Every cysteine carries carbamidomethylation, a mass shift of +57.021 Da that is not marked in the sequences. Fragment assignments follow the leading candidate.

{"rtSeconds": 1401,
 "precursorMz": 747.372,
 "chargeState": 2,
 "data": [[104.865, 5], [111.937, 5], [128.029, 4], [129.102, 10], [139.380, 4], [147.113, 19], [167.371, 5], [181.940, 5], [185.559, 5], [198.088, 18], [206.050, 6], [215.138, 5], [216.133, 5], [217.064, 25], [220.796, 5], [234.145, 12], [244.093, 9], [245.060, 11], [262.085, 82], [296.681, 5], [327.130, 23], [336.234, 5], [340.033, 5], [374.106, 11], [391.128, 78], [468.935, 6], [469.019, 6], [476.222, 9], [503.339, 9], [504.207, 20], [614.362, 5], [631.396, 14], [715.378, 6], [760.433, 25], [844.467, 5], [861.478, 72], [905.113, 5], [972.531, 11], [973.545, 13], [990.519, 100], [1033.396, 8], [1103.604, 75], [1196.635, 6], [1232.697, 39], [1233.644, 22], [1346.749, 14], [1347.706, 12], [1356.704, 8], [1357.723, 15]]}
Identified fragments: y1 at 147.113; y2 at 234.145; y5 at 631.396; y6 at 760.433; y7 at 861.478; y8 at 990.519; y9 at 1103.604; b2 at 262.085; b3 at 391.128; b4 at 504.207; y1-H2O at 129.102; y2-H2O at 216.133; y5-NH3 at 614.362; b2-CH4SO at 198.088; b2-NH3 at 245.060; b3-CH4SO at 327.130; b3-NH3 at 374.106; NE internal at 244.093
Ranked matches: {"M(ox)NELETEQRLSK": "very likely"}
Mods: oxidation on M1
Elemental formula: C60H104N18O24S
Protein: Protein Hook homolog 1 (HOOK1, Q9UJC3)
Residues whose order the peaks leave open: M1-N2, Q8-L10

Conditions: Taxonomy: Homo sapiens. Enzyme used for proteolysis: trypsin. Fragment ions were generated by HCD.